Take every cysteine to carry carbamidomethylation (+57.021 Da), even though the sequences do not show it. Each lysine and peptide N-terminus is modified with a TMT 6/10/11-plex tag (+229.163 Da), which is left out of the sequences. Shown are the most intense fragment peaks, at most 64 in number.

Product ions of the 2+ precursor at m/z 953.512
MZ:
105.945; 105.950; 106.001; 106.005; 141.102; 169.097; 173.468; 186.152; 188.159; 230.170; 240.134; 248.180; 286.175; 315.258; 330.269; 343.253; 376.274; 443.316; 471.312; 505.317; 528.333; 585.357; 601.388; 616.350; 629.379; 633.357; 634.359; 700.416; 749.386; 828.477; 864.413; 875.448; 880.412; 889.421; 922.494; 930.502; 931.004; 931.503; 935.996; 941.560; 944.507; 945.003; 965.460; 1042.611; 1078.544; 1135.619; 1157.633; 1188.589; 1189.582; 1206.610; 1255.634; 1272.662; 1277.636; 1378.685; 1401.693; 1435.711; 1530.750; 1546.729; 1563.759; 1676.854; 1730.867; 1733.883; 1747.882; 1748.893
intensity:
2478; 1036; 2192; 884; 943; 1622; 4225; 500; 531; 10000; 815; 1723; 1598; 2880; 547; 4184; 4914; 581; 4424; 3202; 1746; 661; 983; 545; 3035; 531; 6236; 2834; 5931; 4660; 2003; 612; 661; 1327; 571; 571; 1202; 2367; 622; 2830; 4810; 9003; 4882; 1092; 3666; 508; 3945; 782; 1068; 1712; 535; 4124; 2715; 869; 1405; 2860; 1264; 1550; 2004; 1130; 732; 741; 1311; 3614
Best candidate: LQGTAQLTDDEEK
Confidence in the match: 0.99
Elemental formula: C75[13C]8H138N18[15N]2O30
Theoretical neutral mass: 1905.0097 Da
Matched intensity: 75%
Species: Chaetomium thermophilum
Order not fixed by the main ion series: none
Labelled peaks: cleaved tag = 230.170, a1 = 315.258, b1 = 343.253, y1 = 376.274, a2 = 443.316, b2 = 471.312, y2 = 505.317, b3 = 528.333, a4 = 601.388, y3-H2O = 616.350, b4 = 629.379, y3 = 634.359, b5 = 700.416, y4 = 749.386, b6 = 828.477, y5 = 864.413, b7 = 941.560, prec-H2O^2+ = 944.507, prec-NH3^2+ = 945.003, y6 = 965.460, b8 = 1042.611, y7 = 1078.544, b9 = 1157.633, y8-H2O = 1188.589, y8-NH3 = 1189.582, y8 = 1206.610, b10-NH3 = 1255.634, b10 = 1272.662, y9 = 1277.636, y10 = 1378.685, b11 = 1401.693, y11 = 1435.711, b12 = 1530.750, y12-NH3 = 1546.729, y12 = 1563.759

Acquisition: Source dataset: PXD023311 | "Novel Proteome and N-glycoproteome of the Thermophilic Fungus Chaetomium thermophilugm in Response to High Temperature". The sample material stems from Thermochaetoides thermophila. Sample details: strain: CGMCC 3.17990; material: mycelium; medium: CCM medium; time: 3 days growth; temperature: 30, 50 and 55 °C mixed in one TMT set; fraction: 2. Enzyme used for proteolysis: trypsin. MS2 spectra: HCD, acquired on Q Exactive Plus.